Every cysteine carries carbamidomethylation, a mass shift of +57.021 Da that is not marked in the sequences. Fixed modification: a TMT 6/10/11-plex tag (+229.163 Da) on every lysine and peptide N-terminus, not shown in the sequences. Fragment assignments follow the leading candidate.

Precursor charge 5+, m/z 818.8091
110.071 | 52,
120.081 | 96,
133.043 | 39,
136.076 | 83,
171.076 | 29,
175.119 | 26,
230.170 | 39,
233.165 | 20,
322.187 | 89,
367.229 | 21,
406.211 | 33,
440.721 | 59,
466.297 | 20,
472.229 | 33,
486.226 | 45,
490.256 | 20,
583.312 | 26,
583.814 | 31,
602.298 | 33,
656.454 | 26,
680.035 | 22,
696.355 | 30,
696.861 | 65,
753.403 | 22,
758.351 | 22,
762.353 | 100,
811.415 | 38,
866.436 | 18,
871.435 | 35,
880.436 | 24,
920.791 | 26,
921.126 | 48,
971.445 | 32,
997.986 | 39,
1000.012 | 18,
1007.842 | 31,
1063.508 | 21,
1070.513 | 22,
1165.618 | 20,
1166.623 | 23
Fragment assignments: 175.119 = y_1 +R, 322.187 = y_2 +F, 762.353 = y_6, 680.035 = y_12+++, 866.436 = y_17+++, 920.791 = y_18+++ +Y, 367.229 = b_1 +H, 466.297 = b_2 +V, 811.415 = b_5 +TED, 406.211 = b_5++, 971.445 = b_6 +C, 486.226 = b_6++, 1070.513 = b_7 +V, 110.071 = immonium H, 120.081 = immonium F, 133.043 = immonium C(cam), 136.076 = immonium Y, 230.170 = intact tag, 921.126 = y_18+++ isotope
Best hit: HVTEDCVFIYCQVGDKPYWKDPNNDFR
Probability correct: 90%
Modifications: only the fixed ones; Formula: C176[13C]12H276N43[15N]3O52S2; Calculated monoisotopic mass: 4089.0122 Da; Precursor mass error: -0.7 ppm; Matched intensity: 58%; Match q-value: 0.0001; Organism: Mus musculus; Neutral mass: 4089.009 Da

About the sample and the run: Sampled organism(s): Mus musculus. Proteins were subjected to digestion with trypsin. Peptides were fragmented with HCD and the spectra were recorded on Orbitrap Exploris 240.